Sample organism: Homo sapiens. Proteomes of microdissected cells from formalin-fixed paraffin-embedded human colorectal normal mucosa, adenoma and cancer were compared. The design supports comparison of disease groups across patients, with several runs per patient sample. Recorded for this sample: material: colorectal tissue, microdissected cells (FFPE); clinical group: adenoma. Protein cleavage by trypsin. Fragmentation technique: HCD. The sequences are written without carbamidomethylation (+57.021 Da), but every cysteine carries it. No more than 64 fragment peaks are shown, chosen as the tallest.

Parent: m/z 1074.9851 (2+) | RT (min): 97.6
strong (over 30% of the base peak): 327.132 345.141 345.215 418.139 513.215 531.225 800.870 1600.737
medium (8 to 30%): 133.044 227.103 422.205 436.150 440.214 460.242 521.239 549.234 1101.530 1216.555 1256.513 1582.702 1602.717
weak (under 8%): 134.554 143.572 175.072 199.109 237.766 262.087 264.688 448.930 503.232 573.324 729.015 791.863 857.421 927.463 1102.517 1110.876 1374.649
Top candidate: SSCTLPEGTN(+0.98)SSPQEIDPTK (highly likely, 95%)
PTMs: deamidation on N10; Molecular formula: C87H141N23O38S; Calculated mass: 2147.9529 Da; Precursor error: +1.3 ppm; Share of listed intensity explained: 70%; Backbone bonds with an ion: 10 of 19; Source protein: Transmembrane 9 superfamily member 4 (TM9SF4, Q92544); Position in protein: 225-244
What each peak is: 133.044 immonium C(cam), 175.072 b2, 199.109 int. PT, 227.103 int. PE, 262.087 int. CT, 345.215 y3, 418.139 b4-H2O, 436.150 b4, 460.242 y4, 521.239 a5, 531.225 b5-H2O, 549.234 b5, 573.324 y5, 791.863 y15-H2O(2+), 800.870 y15(2+), 857.421 y16(2+), 927.463 y8, 1101.530 y10, 1216.555 y11, 1374.649 y13, 1582.702 y15-H2O, 1600.737 y15